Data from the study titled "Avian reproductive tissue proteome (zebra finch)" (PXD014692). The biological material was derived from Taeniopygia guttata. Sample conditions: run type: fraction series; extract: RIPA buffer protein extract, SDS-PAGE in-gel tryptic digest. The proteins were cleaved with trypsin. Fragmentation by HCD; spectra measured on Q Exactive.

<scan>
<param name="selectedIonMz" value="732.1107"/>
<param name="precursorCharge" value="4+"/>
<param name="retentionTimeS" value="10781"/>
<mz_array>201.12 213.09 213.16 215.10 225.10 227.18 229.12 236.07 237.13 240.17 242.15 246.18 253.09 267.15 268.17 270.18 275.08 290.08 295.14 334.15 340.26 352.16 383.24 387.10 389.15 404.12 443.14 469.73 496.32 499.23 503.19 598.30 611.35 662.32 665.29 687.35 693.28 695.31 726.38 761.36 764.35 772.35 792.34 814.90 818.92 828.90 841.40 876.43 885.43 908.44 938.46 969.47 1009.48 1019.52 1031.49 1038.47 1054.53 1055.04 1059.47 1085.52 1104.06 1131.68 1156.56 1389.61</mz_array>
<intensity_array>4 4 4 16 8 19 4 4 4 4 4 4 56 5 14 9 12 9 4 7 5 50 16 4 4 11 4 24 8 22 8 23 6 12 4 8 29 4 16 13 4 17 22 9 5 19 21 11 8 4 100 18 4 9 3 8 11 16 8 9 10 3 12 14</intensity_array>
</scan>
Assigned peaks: int DL-CO at 201.12; int PD at 213.09; a2 at 225.10; int LL at 227.18; int DL at 229.12; int HV at 237.13; y2 at 246.18; b2 at 253.09; int PGL at 268.17; b3-H2O at 334.15; b3 at 352.16; y3 at 383.24; int PDDD at 443.14; y8^2+ at 469.73; y4 at 496.32; b4 at 499.23; b5 at 598.30; y5 at 611.35; int PDDDLH at 693.28; b12^2+ at 695.31; y6 at 726.38; b6 at 761.36; b14^2+ at 772.35; b15^2+ at 828.90; y7 at 841.40; b16-H2O^2+ at 876.43; b16^2+ at 885.43; y8 at 938.46; b8 at 1009.48; y9 at 1085.52; y10 at 1156.56; b12 at 1389.61
Leading candidate: DHVFVYFTDHGAPGLLAFPDDDLHVK (almost certain)
Molecular formula: C137H193N33O39; Bond coverage: 18 of 25; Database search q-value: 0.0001; Species: Taeniopygia guttata; Observed mass: 2924.414 Da